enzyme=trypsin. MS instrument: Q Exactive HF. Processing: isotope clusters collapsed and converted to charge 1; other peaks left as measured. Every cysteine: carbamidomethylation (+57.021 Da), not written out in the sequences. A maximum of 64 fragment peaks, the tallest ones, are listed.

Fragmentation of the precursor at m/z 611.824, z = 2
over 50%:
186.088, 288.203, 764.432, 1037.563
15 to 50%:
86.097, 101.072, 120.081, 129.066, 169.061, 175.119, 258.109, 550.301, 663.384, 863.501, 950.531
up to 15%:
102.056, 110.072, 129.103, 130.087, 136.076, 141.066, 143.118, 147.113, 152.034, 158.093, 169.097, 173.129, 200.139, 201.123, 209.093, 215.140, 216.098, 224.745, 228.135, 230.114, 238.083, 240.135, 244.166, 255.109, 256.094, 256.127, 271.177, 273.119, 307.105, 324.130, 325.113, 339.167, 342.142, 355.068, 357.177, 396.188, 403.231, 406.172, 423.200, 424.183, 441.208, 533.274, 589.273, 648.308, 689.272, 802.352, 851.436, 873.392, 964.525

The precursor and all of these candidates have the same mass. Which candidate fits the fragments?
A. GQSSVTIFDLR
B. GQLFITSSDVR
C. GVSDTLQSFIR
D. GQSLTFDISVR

Selected: A, GQSSVTIFDLR.

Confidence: very strong
Interpreted peaks: 86.097 -> imm L/I; 101.072 -> imm Q; 120.081 -> imm F; 158.093 -> a2; 169.061 -> b2-NH3; 173.129 -> internal-VT-CO; 175.119 -> y1; 186.088 -> b2; 201.123 -> internal-VT; 215.140 -> internal-TI; 216.098 -> internal-QS; 255.109 -> b3-H2O; 256.094 -> b3-NH3; 271.177 -> y2-NH3; 273.119 -> b3; 288.203 -> y2; 342.142 -> b4-H2O; 403.231 -> y3; 441.208 -> b5-H2O; 533.274 -> y4-NH3; 550.301 -> y4; 663.384 -> y5; 764.432 -> y6; 863.501 -> y7; 950.531 -> y8; 1037.563 -> y9